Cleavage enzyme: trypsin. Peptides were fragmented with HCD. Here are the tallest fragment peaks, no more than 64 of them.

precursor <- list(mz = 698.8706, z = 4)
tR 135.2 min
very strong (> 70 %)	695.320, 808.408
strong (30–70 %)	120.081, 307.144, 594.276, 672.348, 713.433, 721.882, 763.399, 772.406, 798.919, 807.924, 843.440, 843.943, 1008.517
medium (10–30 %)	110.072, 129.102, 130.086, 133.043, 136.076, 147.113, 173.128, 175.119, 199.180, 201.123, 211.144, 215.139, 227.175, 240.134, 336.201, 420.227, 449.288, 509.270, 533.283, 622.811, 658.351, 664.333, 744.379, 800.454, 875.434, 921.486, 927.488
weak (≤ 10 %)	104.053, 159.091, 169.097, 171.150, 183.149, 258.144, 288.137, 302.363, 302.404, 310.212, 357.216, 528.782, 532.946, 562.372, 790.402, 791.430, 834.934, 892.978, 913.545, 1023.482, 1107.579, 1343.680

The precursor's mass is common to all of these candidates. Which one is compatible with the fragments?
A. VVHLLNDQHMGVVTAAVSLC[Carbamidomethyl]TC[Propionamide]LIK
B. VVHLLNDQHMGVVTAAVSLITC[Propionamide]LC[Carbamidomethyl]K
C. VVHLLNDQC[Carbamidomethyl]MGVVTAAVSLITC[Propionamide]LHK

B.

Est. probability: 90%
Peak labels: 104.05 (M immonium), 110.07 (H immonium), 129.10 (y1-H2O), 130.09 (y1-NH3), 133.04 (C(cam) immonium), 147.11 (y1), 171.15 (a2), 173.13 (internal VT-CO), 199.18 (internal LL-CO), 201.12 (internal VT), 215.14 (internal IT), 227.18 (internal LL), 240.13 (internal AVS-H2O), 258.14 (internal AVS), 288.14 (internal C[Propionamide]L), 307.14 (y2), 336.20 (b3), 357.22 (internal GVVT), 420.23 (y3), 449.29 (b4), 528.78 (b9^2), 562.37 (b5), 594.28 (y4), 622.81 (b11^2), 672.35 (b12^2), 695.32 (y5), 721.88 (b13^2), 744.38 (y20^3), 763.40 (b14-H2O^2), 772.41 (b14^2), 790.40 (y6-H2O), 791.43 (b7), 798.92 (b15-H2O^2), 807.92 (b15^2), 808.41 (y6), 834.93 (b16-NH3^2), 843.44 (b16^2), 843.94 (b16^2 M+1), 892.98 (b17^2), 921.49 (y7), 927.49 (b18-H2O^2), 1008.52 (y8), 1107.58 (y9), 1343.68 (b12)